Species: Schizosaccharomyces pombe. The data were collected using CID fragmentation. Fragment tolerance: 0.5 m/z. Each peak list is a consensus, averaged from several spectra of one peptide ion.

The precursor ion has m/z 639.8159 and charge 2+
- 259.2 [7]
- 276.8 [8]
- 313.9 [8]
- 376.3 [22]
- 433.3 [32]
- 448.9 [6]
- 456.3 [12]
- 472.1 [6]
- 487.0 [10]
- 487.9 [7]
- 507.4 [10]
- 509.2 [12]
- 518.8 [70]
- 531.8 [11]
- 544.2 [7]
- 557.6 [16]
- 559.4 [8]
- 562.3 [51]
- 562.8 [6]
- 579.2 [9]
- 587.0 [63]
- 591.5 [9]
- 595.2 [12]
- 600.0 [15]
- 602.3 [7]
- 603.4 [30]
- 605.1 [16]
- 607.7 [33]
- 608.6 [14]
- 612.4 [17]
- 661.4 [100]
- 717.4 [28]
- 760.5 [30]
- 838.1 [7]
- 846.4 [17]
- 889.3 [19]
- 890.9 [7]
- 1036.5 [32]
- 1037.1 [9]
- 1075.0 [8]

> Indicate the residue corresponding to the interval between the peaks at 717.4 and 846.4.
The interval measures 129.0 and matches glutamate (E), residue mass 129.0.

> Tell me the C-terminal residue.
That is lysine (K).

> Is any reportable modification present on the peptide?
Yep: oxidation on M3.

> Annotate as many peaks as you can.
433.3 is y4, 562.3 is y5, 661.4 is y6, 760.5 is y7, 1036.5 is y9, 518.8 is y9++, 717.4 is b6, 846.4 is b7, 544.2 is y5-H2O

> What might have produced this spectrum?
LEM(ox)EVVETQGK (confidence 0.99)

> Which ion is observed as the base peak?
m/z: 661.4 | Ion: y6 | Description: the last 6 residues (VETQGK), charge 1+

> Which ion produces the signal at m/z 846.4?
m/z 846.4 is labelled b7, which refers to the first 7 residues (LEMEVVE), charge 1+.

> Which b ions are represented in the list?
b6 and b7.

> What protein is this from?
Ribosome quality control complex subunit 2 (mtr1, Q9USN8), residues 710 to 720.